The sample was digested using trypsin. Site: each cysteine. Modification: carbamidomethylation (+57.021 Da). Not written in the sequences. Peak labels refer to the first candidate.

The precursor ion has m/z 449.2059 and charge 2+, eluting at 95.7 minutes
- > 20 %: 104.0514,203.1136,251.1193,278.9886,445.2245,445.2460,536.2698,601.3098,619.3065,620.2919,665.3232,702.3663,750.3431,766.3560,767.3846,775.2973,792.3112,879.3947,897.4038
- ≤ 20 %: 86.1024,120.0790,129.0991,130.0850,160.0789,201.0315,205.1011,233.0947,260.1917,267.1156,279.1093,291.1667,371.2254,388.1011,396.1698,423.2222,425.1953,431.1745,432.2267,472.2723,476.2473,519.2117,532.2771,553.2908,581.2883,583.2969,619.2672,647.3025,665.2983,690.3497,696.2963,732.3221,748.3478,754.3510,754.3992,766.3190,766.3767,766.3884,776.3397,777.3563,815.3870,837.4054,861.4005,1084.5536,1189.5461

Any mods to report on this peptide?
Yes. Modification entry: oxidation on M4.

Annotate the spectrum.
[(104.0514, "immonium M"), (130.0850, "y1-NH3"), (205.1011, "a2"), (233.0947, "b2"), (260.1917, "y2"), (371.2254, "y3-H2O"), (472.2723, "y4-CH4SO"), (536.2698, "y4"), (601.3098, "y5-CH4SO"), (647.3025, "y5-H2O"), (665.3232, "y5"), (748.3478, "y6-H2O"), (766.3560, "y6")]

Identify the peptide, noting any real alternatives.
MTEM(+15.99)ELK
How sure: 98%

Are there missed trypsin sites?
Missed sites: 0.

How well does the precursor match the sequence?
Theoretical m/z = 449.2064, thus error = -1.2 ppm.